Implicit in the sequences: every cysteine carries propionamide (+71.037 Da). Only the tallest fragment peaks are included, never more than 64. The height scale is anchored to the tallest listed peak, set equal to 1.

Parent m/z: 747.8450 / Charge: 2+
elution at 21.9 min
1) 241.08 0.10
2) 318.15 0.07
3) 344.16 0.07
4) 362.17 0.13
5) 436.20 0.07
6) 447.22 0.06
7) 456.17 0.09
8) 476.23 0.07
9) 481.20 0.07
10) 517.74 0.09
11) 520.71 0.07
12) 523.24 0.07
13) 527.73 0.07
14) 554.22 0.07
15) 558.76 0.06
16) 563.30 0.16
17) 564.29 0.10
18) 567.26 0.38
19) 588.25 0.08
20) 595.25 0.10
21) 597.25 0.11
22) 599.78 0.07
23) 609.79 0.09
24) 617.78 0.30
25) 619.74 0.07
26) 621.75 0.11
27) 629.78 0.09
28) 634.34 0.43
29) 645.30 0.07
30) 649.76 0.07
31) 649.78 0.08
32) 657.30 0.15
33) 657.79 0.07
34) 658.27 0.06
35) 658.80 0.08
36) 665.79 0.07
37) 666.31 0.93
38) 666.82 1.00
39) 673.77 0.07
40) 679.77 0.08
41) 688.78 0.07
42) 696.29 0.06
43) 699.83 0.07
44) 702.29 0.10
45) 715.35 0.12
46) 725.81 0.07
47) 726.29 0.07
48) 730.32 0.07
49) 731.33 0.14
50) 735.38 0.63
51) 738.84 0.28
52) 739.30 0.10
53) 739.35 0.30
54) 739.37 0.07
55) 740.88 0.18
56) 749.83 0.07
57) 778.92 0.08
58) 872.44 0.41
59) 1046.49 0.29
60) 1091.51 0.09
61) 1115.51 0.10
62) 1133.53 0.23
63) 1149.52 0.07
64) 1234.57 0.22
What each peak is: 563.30 (y4), 634.34 (y5), 735.38 (y6), 872.44 (y7), 1046.49 (y8), 1133.53 (y9), 567.26 (y9 2+), 1234.57 (y10), 617.78 (y10 2+), 666.31 (y11 2+), 362.17 (b3), 1115.51 (y9-H2O), 657.30 (y11-H2O 2+), 657.79 (y11-NH3 2+), 344.16 (b3-H2O), 595.25 (b10-H2O 2+), 738.84 (precursor-H2O 2+), 597.25 (int PTSCH), 666.82 (y11 2+ iso1)
First choice: YPTSCHTACTLR, 0.99
Calculated mass: 1493.6755 Da
Error: -0.0 ppm
Share of listed intensity explained: 61%
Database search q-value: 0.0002
Organism: Homo sapiens
Cleavage: one end was not made by the enzyme
Order not shown by the fragments: C9-R12

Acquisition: Material from Homo sapiens was analysed. The sample: material: cerebral cortex; clinical group: Alzheimer disease; extract: sarkosyl-insoluble fraction. The peptides result from digestion with trypsin. The data come from timsTOF Pro.